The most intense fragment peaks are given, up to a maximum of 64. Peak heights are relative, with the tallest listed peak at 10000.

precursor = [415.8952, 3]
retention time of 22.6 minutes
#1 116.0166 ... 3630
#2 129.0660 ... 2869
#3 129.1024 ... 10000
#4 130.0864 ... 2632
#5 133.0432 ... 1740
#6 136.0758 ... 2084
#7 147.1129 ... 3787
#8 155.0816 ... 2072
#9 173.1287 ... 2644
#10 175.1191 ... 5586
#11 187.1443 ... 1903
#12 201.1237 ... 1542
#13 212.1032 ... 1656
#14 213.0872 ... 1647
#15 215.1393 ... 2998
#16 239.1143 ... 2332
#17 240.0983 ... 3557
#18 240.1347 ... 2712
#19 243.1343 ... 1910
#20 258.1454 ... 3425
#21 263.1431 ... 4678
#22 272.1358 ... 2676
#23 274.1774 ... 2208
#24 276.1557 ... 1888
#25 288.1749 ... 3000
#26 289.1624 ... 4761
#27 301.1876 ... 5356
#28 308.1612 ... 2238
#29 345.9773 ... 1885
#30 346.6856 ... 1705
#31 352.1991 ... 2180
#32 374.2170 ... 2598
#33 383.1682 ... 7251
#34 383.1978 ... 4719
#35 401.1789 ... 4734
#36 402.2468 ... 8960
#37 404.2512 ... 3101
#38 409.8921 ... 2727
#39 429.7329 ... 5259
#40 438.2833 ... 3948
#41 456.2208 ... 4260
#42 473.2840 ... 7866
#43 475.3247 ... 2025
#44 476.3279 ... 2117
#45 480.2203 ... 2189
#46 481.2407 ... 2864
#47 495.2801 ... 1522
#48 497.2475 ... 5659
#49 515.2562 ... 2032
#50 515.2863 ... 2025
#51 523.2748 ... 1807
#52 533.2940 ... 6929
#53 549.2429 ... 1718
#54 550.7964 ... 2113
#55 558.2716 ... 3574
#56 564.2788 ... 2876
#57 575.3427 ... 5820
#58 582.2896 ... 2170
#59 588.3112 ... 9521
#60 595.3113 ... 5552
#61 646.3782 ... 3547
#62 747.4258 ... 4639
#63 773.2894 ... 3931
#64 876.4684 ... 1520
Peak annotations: 147.1129 y(1)+ +K, 276.1557 y(2)+ +E, 404.2512 y(3)+ +K, 533.2940 y(4)+ +E, 646.3782 y(5)+ +L, 747.4258 y(6)+ +T, 374.2170 y(6)++, 876.4684 y(7)+ +E, 495.2801 y(8)++ +L, 129.1024 y(1)-H2O+, 130.0864 y(1)-NH3+, 258.1454 y(2)-H2O+, 515.2863 y(4)-H2O+, 429.7329 y(7)-H2O++, 550.7964 y(9)-NH3++, 239.1143 b(2)-H2O+, 240.0983 b(2)-NH3+, 352.1991 b(3)-H2O+, 481.2407 b(4)-H2O+, 582.2896 b(5)-H2O+, 409.8921 p-H2O+++
Ranking: {"QQLETLEKEK": "secure"}
Modifications: none; Monoisotopic mass: 1244.6612 Da; Precursor error: +2.0 ppm; Matched intensity: 31%; Bond coverage: 8 of 9; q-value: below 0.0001
Probable second peptide in the scan: ERDPC[Carbamidomethyl]DALNR/3 at m/z 415.86, with 175.1191 y(1)+, 289.1624 y(2)+, 401.1789 b(3)+, 402.2468 y(3)+, 473.2840 y(4)+, 588.3112 y(5)+, 773.2894 b(6)+

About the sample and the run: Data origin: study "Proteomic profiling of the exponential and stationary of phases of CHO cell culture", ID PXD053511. Species of origin: Cricetulus griseus. Digest: trypsin. Mass spectrometer Orbitrap Eclipse, fragmentation HCD.